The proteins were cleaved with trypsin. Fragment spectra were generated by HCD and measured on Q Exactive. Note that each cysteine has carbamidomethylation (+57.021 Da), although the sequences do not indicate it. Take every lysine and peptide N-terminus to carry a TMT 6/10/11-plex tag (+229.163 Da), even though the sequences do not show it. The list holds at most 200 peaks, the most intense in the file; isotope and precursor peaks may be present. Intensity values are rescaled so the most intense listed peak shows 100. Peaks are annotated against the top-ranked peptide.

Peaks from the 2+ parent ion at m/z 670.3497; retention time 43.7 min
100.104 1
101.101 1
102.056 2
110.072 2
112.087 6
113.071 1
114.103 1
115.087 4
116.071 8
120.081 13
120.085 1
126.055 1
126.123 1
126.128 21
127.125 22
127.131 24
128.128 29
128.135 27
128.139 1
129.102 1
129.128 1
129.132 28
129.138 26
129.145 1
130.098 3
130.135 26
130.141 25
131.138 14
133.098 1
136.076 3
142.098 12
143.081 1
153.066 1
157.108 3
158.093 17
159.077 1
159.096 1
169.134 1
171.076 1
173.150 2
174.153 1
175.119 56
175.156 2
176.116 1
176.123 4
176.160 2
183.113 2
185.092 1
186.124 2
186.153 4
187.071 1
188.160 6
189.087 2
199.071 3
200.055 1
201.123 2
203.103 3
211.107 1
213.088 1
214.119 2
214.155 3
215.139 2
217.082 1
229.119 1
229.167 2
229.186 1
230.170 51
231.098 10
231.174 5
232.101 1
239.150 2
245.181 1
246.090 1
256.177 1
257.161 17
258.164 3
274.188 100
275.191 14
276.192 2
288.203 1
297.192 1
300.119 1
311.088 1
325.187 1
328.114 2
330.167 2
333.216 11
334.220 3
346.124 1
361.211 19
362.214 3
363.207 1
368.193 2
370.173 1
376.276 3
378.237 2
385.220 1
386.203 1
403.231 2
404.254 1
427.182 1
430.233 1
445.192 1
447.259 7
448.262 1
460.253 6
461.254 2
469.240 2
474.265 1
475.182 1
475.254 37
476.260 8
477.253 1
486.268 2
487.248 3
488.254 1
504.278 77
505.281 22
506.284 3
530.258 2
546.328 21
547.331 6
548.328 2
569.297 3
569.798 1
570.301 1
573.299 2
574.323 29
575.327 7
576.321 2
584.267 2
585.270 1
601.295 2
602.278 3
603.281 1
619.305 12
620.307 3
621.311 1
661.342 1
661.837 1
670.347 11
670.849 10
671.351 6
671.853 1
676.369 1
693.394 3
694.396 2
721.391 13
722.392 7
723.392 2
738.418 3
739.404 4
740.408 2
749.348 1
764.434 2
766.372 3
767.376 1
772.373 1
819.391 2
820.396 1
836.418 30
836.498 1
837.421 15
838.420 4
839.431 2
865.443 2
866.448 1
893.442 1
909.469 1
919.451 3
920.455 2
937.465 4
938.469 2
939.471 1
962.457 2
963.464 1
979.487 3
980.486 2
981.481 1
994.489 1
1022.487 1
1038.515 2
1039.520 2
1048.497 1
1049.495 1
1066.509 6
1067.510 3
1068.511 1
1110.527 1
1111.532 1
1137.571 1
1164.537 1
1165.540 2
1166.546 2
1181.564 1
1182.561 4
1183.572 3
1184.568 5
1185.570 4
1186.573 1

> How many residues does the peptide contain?
9 residues long.

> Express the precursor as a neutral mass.
That works out to 1338.685 Da: (m/z − 1.00728) × 2.

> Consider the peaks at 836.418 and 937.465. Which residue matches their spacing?
The gap comes to 101.047. The residue that fits is threonine (T), residue mass 101.048.

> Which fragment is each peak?
ion	m/z
E immonium	102.056
R-NH3 immonium	112.087
F immonium	120.081
tag reporter	126.123
tag reporter	126.128
tag reporter	127.125
tag reporter	127.131
tag reporter	128.128
tag reporter	128.135
tag reporter	128.139
tag reporter	129.128
tag reporter	129.132
tag reporter	129.138
tag reporter	129.145
tag reporter	130.135
tag reporter	130.141
tag reporter	131.138
y_1-H2O	157.108
y_1-NH3	158.093
y_1-NH3 iso1	159.096
y_1	175.119
y_1 iso1	176.123
int NV-CO	186.124
int N[Deamidated]T-CO	189.087
int N[Deamidated]T-H2O	199.071
int EV-CO	201.123
int TE-CO	203.103
int EV-H2O	211.107
int TE-H2O	213.088
int NV	214.119
int N[Deamidated]T	217.082
int EV	229.119
intact tag	230.170
int TE	231.098
intact tag iso1	231.174
int TE iso1	232.101
y_2-H2O	256.177
y_2-NH3	257.161
y_2-NH3 iso1	258.164
y_2	274.188
y_2 iso1	275.191
y_2 iso2	276.192
int N[Deamidated]TE-H2O	328.114
int TEV	330.167
a_1	333.216
a_1 iso1	334.220
int N[Deamidated]TE	346.124
b_1	361.211
b_1 iso1	362.214
y_3-H2O	385.220
y_3-NH3	386.203
y_3	403.231
int N[Deamidated]TEV	445.192
a_2	447.259
a_2 iso1	448.262
b_2	475.254
b_2 iso1	476.260
y_4-H2O	486.268
y_4-NH3	487.248
y_4-NH3 iso1	488.254
y_4	504.278
y_4 iso1	505.281
y_4 iso2	506.284
a_3	546.328
a_3 iso1	547.331
b_3	574.323
b_3 iso1	575.327
y_5-H2O	601.295
y_5-NH3	602.278
y_5-NH3 iso1	603.281
y_5	619.305
y_5 iso1	620.307
y_5 iso2	621.311
prec-H2O^2	661.342
prec-NH3^2	661.837
prec^2	670.347
prec^2 iso1	670.849
prec^2 iso2	671.351
prec^2 iso3	671.853
a_4	693.394
a_4 iso1	694.396
b_4	721.391
b_4 iso1	722.392
b_4 iso2	723.392
y_6-NH3	749.348
y_6	766.372
y_6 iso1	767.376
b_5-NH3	819.391
b_5-NH3 iso1	820.396
b_5	836.418
b_5 iso1	837.421
b_5 iso2	838.420
b_5 iso3	839.431
y_7	865.443
y_7 iso1	866.448
a_6	909.469
b_6-H2O	919.451
b_6-H2O iso1	920.455
b_6	937.465
b_6 iso1	938.469
b_6 iso2	939.471
y_8-NH3	962.457
y_8-NH3 iso1	963.464
y_8	979.487
y_8 iso1	980.486
y_8 iso2	981.481
a_7	1038.515
a_7 iso1	1039.520
b_7-H2O	1048.497
b_7-H2O iso1	1049.495
b_7	1066.509
b_7 iso1	1067.510
b_7 iso2	1068.511

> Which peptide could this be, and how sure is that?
{"MNVFN[Deamidated]TEVR": 0.99}

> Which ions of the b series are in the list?
b1, b2, b3, b4, b5, b6 and b7.

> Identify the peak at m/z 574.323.
Assignment for m/z 574.323: b_3, i.e. the first 3 residues (MNV), charge 1+.

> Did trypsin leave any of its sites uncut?
Missed sites: 0.

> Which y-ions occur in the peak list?
y1, y2, y3, y4, y5, y6, y7 and y8.